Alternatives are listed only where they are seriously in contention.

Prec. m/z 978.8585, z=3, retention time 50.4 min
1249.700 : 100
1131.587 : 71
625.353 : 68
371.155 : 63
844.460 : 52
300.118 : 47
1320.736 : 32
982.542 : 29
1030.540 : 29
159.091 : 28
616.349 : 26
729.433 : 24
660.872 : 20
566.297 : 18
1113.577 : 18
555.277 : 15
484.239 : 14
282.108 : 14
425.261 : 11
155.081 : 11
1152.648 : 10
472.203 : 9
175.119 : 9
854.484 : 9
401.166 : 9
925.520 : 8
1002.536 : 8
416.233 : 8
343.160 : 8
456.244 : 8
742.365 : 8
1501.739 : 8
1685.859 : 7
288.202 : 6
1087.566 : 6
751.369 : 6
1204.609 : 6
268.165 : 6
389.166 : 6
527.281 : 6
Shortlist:
  (tmt)-ADTVIDWTPSDAIAPGLGATNTIHIR - 99%
Elemental formula: C127[13C]4H209N34[15N]O41
Monoisotopic mass: 2933.5450 Da
Observed mass: 2933.554 Da
Identified fragments: 1249.70 is y12, 1131.59 is b8, 625.35 is y12 2+, 371.16 is int. PSDA, 844.46 is b6, 300.12 is int. PSD, 1320.74 is y13, 982.54 is y9, 1030.54 is b7, 159.09 is immonium W, 616.35 is b4, 729.43 is b5, 660.87 is y13 2+, 1113.58 is b8-H2O, 555.28 is int. PSDAIA, 484.24 is int. PSDAI, 282.11 is int. PSD-H2O, 425.26 is y3, 155.08 is int. PG, 1152.65 is y11, 175.12 is y1, 854.48 is y7, 401.17 is int. TPSD, 925.52 is y8, 416.23 is b2, 1501.74 is b12, 1685.86 is b14, 288.20 is y2, 268.17 is int. PGL

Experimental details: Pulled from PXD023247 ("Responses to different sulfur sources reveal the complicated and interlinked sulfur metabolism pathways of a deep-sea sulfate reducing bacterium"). Sample origin: Oceanidesulfovibrio marinus. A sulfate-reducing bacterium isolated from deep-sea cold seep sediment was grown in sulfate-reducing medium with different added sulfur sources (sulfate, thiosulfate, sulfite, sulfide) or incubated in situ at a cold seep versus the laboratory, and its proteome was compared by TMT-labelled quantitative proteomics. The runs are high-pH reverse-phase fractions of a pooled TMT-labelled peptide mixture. Digestion was done with trypsin. These are HCD spectra acquired on Q Exactive Plus.